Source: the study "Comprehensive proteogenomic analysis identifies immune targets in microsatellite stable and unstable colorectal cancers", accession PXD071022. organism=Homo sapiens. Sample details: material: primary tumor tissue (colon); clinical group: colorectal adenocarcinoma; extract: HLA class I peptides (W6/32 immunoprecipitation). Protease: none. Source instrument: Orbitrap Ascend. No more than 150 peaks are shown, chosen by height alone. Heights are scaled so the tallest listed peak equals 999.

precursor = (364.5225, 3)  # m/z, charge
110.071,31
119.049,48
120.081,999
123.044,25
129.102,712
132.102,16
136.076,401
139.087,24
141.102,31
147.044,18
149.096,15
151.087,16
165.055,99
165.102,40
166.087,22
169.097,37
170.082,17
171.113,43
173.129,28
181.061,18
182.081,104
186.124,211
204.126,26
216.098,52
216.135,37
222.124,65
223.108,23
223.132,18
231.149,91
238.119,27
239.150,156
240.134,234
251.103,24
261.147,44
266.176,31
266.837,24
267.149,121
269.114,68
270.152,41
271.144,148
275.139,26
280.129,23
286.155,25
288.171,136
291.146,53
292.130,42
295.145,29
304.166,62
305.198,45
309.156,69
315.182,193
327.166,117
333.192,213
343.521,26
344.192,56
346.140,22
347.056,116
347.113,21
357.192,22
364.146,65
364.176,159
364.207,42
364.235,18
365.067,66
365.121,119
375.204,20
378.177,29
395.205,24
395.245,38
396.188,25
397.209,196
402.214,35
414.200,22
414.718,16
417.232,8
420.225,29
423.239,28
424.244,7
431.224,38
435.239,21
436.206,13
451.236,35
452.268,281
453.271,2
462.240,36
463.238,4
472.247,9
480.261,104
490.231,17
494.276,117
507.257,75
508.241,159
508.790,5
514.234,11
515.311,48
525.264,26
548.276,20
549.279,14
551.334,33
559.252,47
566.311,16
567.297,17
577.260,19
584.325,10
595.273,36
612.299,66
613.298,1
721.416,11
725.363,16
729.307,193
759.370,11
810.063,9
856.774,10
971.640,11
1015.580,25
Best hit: GKFFSQKSY
Match confidence: very strong, 99%
Mods: none
Theoretical neutral mass: 1090.5447 Da
Cleavages seen: 7 of 8
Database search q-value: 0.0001
Taxon: Homo sapiens
Observed mass: 1090.546 Da
Peak labels:
120.081,imm. F
136.076,imm. Y
169.097,b2-NH3
182.081,y1
186.124,b2
216.098,SQ internal
216.135,KS internal
251.103,y2-H2O
267.149,FF-CO internal
269.114,y2
295.145,FF internal
305.198,a3
315.182,b3-H2O
333.192,b3
344.192,SQK internal
397.209,y3
423.239,KFF internal
424.244,KFF internal+i
431.224,SQKS internal
452.268,a4
453.271,a4+i
480.261,b4
507.257,y4-H2O
508.241,y4-NH3
525.264,y4
567.297,b5
595.273,y5-NH3
612.299,y5
613.298,y5+i
759.370,y6